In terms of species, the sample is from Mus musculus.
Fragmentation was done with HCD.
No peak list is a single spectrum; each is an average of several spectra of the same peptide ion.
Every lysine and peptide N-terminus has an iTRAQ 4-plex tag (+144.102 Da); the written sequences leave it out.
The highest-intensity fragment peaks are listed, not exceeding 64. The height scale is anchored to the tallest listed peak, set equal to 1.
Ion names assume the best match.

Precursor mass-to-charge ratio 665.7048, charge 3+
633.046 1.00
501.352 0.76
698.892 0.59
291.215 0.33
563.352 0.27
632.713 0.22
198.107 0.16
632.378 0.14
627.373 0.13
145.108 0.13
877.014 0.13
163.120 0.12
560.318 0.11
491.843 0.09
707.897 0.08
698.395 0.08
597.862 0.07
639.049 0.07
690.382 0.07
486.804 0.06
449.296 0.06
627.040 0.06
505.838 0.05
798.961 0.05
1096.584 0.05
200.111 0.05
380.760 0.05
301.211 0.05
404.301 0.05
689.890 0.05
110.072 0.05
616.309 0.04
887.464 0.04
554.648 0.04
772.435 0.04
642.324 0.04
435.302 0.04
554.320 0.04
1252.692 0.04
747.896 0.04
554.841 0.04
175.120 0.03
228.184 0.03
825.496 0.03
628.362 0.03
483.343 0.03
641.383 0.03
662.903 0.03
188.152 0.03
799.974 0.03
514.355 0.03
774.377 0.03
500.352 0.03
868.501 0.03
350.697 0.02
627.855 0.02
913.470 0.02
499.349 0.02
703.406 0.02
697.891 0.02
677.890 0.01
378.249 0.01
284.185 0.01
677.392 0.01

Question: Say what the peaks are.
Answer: 291.215 -> y1 +K, 404.301 -> y2 +L, 501.352 -> y3 +P, 703.406 -> y5 +SD, 301.211 -> b1 +R, 449.296 -> b5++, 505.838 -> b6++ +L, 563.352 -> b7++ +D, 483.343 -> y3-H2O, 772.435 -> y6-H3PO4, 887.464 -> y7-H3PO4, 798.961 -> y12-H3PO4++, 554.841 -> b7-NH3++, 597.862 -> b8-H3PO4++, 641.383 -> b9-H3PO4++, 698.892 -> b10-H3PO4++, 633.046 -> precursor-H3PO4+++, 825.496 -> internal-PINKLD, 145.108 -> intact tag

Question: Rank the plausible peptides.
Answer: RPINKLDS[+79.9663]SDPLK
Match confidence: 0.95
Lower-ranked matches: none

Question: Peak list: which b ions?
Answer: b1, b5, b6 and b7.

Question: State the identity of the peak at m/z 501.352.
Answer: Peak at m/z 501.352, assigned y3: the last 3 residues (PLK), charge 1+.

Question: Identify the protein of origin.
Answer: Epidermal growth factor receptor substrate 15 (Eps15, P42567), residues 791 to 803.